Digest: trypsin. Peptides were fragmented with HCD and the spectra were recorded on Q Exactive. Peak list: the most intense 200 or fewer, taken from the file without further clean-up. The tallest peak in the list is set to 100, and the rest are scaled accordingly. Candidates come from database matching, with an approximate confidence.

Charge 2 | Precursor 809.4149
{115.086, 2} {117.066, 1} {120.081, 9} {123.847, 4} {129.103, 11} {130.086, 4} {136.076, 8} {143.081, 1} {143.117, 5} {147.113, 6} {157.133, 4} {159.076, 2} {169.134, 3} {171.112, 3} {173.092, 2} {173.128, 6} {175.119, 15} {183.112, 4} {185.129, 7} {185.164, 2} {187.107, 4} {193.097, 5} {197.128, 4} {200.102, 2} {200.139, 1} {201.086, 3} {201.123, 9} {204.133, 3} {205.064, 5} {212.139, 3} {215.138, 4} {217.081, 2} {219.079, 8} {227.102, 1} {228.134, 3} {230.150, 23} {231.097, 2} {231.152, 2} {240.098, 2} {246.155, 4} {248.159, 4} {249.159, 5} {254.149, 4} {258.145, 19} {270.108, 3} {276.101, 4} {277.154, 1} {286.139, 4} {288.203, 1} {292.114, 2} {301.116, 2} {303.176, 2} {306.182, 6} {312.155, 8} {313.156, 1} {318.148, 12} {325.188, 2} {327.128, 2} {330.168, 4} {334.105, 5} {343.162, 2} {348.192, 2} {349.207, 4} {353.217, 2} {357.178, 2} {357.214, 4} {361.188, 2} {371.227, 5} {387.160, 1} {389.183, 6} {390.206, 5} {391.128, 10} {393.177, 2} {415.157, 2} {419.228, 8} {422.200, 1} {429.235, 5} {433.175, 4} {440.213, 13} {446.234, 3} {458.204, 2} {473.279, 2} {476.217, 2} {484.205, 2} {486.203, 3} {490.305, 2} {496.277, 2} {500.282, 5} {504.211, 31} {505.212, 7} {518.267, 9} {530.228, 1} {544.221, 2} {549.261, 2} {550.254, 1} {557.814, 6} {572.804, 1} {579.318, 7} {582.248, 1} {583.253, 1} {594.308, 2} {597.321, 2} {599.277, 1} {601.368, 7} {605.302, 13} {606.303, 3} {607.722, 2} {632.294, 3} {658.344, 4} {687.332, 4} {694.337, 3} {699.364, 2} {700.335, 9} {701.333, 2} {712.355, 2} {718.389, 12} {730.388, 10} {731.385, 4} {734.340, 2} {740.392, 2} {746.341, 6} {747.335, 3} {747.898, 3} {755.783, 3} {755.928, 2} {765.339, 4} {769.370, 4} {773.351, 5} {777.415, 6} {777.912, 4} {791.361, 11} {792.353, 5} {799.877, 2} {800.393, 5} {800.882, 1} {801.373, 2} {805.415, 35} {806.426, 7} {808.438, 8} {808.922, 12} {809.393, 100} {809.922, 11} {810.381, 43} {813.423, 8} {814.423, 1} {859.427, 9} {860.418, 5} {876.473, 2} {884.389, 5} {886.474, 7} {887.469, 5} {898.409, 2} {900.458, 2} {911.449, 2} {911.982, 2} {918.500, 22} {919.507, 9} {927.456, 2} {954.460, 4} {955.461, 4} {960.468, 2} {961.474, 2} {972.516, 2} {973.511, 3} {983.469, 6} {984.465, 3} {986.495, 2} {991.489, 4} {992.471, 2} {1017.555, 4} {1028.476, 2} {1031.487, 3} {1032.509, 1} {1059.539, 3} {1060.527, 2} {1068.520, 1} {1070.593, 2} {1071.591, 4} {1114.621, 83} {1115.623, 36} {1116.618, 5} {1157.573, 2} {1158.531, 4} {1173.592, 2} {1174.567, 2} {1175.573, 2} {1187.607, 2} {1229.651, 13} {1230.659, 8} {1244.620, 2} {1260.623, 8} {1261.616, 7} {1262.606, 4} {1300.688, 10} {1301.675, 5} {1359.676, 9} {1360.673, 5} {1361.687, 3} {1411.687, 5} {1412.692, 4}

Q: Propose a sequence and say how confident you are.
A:
1. LGM[+15.9949]ADPVLSLSGASQR (confidence 0.99)

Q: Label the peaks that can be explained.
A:
y1: 175.119
y2: 303.176
y3: 390.206
y5: 518.267
y6: 605.302
y7: 718.389
y8: 805.415
y9: 918.500
y10: 1017.555
y11: 1114.621
y11(2+): 557.814
y12: 1229.651
y13: 1300.688
b2: 171.112
b3: 318.148
b4: 389.183
b5: 504.211
b7: 700.335
b8: 813.423
b9: 900.458
b12: 1157.573
y10-18(2+): 500.282
b3-64: 254.149
b4-64: 325.188
b5-64: 440.213
b5-18: 486.203
b6-18: 583.253
a2: 143.117
a4: 361.188
a5: 476.217
prec-64(2+): 777.415
int. AS: 159.076
int. PV-28: 169.134
int. LS-28: 173.128
int. LS-18: 183.112
int. PV: 197.128
int. LS: 201.123
int. GM[+15.9949]: 205.064
int. M[+15.9949]A: 219.079
int. LSG: 258.145
int. GM[+15.9949]A: 276.101
int. DPV: 312.155
int. M[+15.9949]AD: 334.105
int. GM[+15.9949]AD: 391.128
int. DPV+i: 313.156
b5+i: 505.212
y6+i: 606.303
b7+i: 701.333
prec-64(2+)+i: 777.912
b8+i: 814.423
y9+i: 919.507
y11+i: 1115.623
y11+2i: 1116.618
y12+i: 1230.659

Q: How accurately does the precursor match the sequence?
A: Computed m/z 809.4169, giving -2.4 ppm error.

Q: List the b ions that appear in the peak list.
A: b2, b3, b4, b5, b7, b8, b9 and b12.

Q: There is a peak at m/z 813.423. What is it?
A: Assignment for m/z 813.423: b8, i.e. the first 8 residues (LGMADPVL), charge 1+.